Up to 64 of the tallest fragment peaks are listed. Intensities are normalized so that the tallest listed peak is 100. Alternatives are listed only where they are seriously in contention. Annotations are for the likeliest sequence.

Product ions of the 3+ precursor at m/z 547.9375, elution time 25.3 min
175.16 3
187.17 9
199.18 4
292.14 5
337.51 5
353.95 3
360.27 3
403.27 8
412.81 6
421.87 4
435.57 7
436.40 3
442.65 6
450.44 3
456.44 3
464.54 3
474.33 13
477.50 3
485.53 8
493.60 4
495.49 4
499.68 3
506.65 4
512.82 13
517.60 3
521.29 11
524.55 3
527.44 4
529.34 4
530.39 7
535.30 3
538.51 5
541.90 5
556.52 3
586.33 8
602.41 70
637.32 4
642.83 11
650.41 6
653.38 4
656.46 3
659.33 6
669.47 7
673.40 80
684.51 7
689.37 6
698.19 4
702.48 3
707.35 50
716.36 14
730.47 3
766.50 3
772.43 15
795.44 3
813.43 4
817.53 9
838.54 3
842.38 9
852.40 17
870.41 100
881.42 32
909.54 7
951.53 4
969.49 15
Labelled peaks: 175.16 (y1+); 403.27 (y3+); 474.33 (y4+); 602.41 (y6+); 673.40 (y7+); 772.43 (y8+); 292.14 (b2+); 535.30 (b5+); 650.41 (b6+); 707.35 (b7+); 870.41 (b8+); 969.49 (b9+); 689.37 (b7-H2O+); 852.40 (b8-H2O+); 842.38 (a8+)
Top hit: H[Carbamidomethyl]PATADGYVAGAAVER (0.45); alternatively [Carbamidomethyl]-HPATADGYVAGAAVER (0.25)
Positional isomers that this scan does not fully resolve.
Neutral mass: 1640.791 Da

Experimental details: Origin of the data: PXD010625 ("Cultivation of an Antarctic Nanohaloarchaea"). Conditions of this sample: run type: fraction series; organism: Candidatus Nanohaloarchaeum antarcticus with Halorubrum lacusprofundi (enrichment co-culture); material: cells (whole cell protein extract); extract: SDS-PAGE gel slice, in-gel trypsin digest; fraction: gel slice 95-175 kDa. Cleavage enzyme: trypsin. Acquired on Orbitrap Fusion Lumos. Fragment m/z values are accurate only to about 0.5.